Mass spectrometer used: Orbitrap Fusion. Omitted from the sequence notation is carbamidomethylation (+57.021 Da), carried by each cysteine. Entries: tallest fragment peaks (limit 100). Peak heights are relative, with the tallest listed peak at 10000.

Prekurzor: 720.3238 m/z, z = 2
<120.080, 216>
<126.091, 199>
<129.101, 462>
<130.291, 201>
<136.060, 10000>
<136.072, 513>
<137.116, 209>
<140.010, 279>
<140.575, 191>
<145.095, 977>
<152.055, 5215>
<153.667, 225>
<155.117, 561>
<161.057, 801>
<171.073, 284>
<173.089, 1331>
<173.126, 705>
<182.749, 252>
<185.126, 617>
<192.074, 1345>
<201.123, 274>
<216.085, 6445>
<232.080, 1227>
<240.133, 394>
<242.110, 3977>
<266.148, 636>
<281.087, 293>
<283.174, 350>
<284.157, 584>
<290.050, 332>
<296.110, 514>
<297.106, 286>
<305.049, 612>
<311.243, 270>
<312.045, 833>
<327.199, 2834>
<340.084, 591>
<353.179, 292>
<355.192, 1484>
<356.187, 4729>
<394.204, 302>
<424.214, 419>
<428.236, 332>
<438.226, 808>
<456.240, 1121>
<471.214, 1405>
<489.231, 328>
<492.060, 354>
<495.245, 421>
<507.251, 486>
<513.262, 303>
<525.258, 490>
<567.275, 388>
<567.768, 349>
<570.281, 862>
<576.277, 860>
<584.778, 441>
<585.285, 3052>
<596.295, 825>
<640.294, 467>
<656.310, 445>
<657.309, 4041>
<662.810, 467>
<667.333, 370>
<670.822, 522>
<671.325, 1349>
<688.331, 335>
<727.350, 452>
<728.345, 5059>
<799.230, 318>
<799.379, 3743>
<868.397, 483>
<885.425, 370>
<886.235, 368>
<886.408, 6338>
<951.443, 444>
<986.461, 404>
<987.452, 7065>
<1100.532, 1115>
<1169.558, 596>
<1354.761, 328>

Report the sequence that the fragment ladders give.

A precursor at m/z 720.3238 with charge 2+ means a neutral mass of 1438.633 Da.

y series, C-terminal residue first, counted from water plus a proton (19.018):
y1 185.126: +166.108 = R(+10.01)
y3 356.187: +171.061 = a gap that fits G + N (order open)
y4 471.214: +115.027 = D
y5 570.281: +99.067 = V
y6 657.309: +87.028 = S
y7 728.345: +71.036 = A
y8 799.379: +71.034 = A
y9 886.408: +87.029 = S
y10 987.452: +101.044 = T
y11 1100.532: +113.080 = L/I
Step from the last y ion to MH+: 339.11 = residues not identified by this step

b fragments, read from the N-terminus, starting with one proton (1.007):
b2 173.089: +172.082 = a gap that fits A + T (order open)
b3 340.084: +166.995 = S(+79.97)

Result: {172.082}S(+79.97)LTSAASVD{171.061}R(+10.01), incomplete where a mass is shown. Read L as L or I.

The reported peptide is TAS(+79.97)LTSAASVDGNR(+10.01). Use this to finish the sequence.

TA weighs 172.085, for the gap of 172.082.
GN weighs 171.064, for the gap of 171.061.
The peptide's calculated mass is 1438.633 Da.

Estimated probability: 99%
Annotated peaks: 987.45 y10 | 886.41 y9 | 728.35 y7 | 356.19 y3 | 657.31 y6 | 242.11 b3-H3PO4 | 799.38 y8 | 585.29 y12-H3PO4 2+ | 355.19 b4-H3PO4 | 471.21 y4 | 671.33 prec-H3PO4 2+ | 173.09 b2 | 456.24 b5-H3PO4 | 1100.53 y11 | 145.10 a2 | 570.28 y5 | 185.13 y1 | 1169.56 y12-H3PO4 | 340.08 b3 | 868.40 y9-H2O | 640.29 y6-NH3 | 986.46 b11-H3PO4 | 281.09 internal S(+79.97)L